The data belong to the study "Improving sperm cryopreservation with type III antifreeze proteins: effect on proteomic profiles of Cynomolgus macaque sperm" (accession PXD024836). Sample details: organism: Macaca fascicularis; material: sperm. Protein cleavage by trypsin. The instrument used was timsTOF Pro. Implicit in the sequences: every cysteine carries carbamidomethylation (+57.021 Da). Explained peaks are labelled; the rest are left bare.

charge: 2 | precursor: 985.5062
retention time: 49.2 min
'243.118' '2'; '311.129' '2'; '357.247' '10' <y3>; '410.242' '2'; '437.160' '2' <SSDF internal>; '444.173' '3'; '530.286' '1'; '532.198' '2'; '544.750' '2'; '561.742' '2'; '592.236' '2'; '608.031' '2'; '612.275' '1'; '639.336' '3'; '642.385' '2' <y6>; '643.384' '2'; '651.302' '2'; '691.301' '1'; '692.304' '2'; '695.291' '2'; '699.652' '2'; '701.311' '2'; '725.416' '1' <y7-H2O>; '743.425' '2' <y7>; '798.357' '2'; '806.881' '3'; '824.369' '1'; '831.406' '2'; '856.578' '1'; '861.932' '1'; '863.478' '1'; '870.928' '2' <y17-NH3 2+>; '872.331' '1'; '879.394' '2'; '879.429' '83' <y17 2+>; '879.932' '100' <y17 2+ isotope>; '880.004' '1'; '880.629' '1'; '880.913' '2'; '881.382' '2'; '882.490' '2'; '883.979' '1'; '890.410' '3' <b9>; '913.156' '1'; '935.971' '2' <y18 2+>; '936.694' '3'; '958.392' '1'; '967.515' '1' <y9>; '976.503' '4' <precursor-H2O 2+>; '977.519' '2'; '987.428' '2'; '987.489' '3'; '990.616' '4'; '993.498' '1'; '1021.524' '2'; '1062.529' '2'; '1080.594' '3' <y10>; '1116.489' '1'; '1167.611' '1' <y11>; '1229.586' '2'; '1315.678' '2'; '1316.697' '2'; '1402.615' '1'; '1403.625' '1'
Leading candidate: VIPGSSDFSLSHTLGDPIK
Assignment confidence: 90%
Lower-ranked matches: nothing close
Molecular formula: C88H140N22O29; Share of listed intensity explained: 71%; Cleavages seen: 8 of 18; Precursor neutral mass: 1968.998 Da; Order not shown by the fragments: P3-F8, S11-H12, L14-D16, P17-K19